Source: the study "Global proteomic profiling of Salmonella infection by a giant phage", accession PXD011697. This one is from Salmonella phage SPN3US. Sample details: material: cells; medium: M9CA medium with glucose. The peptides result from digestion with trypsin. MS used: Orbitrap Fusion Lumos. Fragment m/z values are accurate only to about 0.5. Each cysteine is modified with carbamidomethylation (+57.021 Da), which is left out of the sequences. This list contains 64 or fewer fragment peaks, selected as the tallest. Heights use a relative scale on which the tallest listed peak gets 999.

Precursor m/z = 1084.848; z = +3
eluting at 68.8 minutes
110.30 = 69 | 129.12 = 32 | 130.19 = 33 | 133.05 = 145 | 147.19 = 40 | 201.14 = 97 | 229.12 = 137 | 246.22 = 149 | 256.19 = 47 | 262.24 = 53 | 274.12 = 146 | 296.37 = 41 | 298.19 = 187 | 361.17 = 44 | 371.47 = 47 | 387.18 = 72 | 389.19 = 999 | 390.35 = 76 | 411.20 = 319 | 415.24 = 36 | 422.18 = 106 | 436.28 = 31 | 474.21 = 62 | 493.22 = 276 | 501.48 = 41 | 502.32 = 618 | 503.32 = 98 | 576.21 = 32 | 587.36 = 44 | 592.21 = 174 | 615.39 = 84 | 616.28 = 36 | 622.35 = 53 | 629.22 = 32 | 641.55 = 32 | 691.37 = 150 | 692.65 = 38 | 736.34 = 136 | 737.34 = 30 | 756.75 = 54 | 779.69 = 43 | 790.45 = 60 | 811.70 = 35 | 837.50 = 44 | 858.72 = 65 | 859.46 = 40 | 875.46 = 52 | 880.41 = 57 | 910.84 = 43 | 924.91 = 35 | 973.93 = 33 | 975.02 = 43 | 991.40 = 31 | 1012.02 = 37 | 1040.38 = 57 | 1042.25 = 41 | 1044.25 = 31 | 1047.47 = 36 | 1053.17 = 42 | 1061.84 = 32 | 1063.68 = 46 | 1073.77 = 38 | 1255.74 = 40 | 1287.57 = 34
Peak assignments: y1-H2O = 129.12, y1-NH3 = 130.19, y1 = 147.19, a2 = 201.14, b2 = 229.12, y2 = 262.24, a3 = 361.17, b3 = 389.19, b3 13C = 390.35, y3 = 422.18, a4 = 474.21, y4 = 493.22, b4 = 502.32, b4 13C = 503.32, a5 = 587.36, y5 = 592.21, b5 = 615.39, b5 13C = 616.28, y6 = 691.37, y7 = 790.45
Potential peptides: {"DICLIPASAHGTNPASAHM[Oxidation]AGM[Oxidation]QVVVVACDK": "90%"}
Mods: oxidation on M19 and oxidation on M22
Calculated mass: 3251.5196 Da
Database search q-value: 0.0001
Neutral mass: 3251.522 Da
Order taken from the database: D1-I2, P6-V24